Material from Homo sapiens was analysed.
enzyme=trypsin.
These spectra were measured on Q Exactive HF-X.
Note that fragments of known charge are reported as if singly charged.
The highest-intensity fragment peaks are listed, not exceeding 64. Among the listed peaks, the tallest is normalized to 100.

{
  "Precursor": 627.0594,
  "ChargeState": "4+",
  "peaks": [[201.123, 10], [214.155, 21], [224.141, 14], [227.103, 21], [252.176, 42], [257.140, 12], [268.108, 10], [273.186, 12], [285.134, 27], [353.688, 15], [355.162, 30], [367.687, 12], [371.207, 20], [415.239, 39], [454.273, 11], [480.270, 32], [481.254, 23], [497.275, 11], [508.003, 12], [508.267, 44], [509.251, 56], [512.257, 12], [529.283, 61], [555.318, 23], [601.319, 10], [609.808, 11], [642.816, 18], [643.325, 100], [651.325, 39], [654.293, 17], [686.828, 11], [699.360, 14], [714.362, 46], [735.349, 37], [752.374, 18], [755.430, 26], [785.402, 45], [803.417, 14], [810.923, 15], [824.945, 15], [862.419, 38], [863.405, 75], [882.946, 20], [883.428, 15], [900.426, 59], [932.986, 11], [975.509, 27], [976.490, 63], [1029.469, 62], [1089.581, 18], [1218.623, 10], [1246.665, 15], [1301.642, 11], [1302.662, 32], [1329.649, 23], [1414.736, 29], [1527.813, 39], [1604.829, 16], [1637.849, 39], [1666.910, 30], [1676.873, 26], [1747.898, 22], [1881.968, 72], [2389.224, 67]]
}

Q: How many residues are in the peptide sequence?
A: Length: 21 residues.

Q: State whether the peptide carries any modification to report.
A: Yes, the peptide has phosphorylation on T10, a SILAC label on K12 and a heavy SILAC label on R21.

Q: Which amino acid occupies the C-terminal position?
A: It is arginine (R).

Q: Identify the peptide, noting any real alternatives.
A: QLFHPEQLIT[Phospho]GK[Label:2H(4)]EDAANNYAR[Label:13C(6)]
Confidence: very high, 99%

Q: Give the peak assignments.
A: [(214.155, "a2"), (224.141, "b2-H2O"), (227.103, "int. PE"), (252.176, "y2"), (257.140, "int. FH-CO"), (285.134, "int. FH"), (355.162, "int. PEQ"), (367.687, "b6-H2O++"), (371.207, "b3-H2O"), (415.239, "y3"), (508.267, "b4-H2O"), (509.251, "b4-NH3"), (512.257, "y4-NH3"), (529.283, "y4"), (609.808, "y11++"), (643.325, "y5"), (651.325, "y12-H3PO4++"), (714.362, "y6"), (735.349, "b6-NH3"), (752.374, "b6"), (785.402, "y7"), (862.419, "b7-H2O"), (863.405, "b7-NH3"), (900.426, "y8"), (975.509, "b8-H2O"), (976.490, "b8-NH3"), (1029.469, "y9"), (1089.581, "b9-NH3"), (1246.665, "b11-H3PO4"), (1301.642, "y12-H3PO4"), (1414.736, "y13-H3PO4"), (1527.813, "y14-H3PO4"), (1881.968, "y17-H3PO4")]

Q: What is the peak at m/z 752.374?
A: The identity of the m/z 752.374 peak is b6: the first 6 residues (QLFHPE), charge 1+.

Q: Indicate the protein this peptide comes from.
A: Tubulin alpha-1A chain (TUBA1A, Q71U36), residues 85 to 105; number of other genes with the same peptide: 5.

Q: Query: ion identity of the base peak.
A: m/z 643.325 is due to y5, that is, the last 5 residues (NNYAR), charge 1+.